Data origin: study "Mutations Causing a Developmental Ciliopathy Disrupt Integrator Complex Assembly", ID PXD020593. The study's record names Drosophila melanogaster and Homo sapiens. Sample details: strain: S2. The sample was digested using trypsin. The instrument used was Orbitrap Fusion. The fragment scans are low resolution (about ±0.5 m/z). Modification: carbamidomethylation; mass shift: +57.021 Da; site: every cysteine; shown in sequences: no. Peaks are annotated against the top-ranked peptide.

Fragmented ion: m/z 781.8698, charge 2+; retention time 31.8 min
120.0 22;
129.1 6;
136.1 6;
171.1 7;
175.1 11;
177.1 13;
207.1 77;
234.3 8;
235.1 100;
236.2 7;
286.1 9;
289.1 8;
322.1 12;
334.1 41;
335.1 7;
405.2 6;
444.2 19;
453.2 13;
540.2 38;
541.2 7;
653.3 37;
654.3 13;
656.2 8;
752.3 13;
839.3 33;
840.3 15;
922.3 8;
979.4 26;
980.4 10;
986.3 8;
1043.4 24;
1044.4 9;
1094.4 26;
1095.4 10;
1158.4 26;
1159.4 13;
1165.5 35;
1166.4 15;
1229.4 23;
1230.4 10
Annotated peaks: y1 175.1, y2 322.1, y3 453.2, y4 540.2, y5 653.3, y6 752.3, y7 839.3, y8 986.3, y9 1043.4, y10 1158.4, y11 1229.4, b2 235.1, b3 334.1, b4 405.2, a2 207.1, imm(F) 120.0, y4 13C 541.2, y5 13C 654.3, y7 13C 840.3, y9 13C 1044.4, y10 13C 1159.4, y11 13C 1230.4
Hits:
  SFVADGM(ox)SVLSMFR [confident]
Modifications: oxidation on M7
Molecular formula: C68H107N17O21S2
Bond coverage: 12 of 13
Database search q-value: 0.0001
From protein: Eukaryotic translation initiation factor 3 subunit B (eIF3b, Q0E940)
Location: 289-302
Taxon: Drosophila melanogaster
Observed mass: 1561.725 Da
Residues the ladder does not order: S1-F2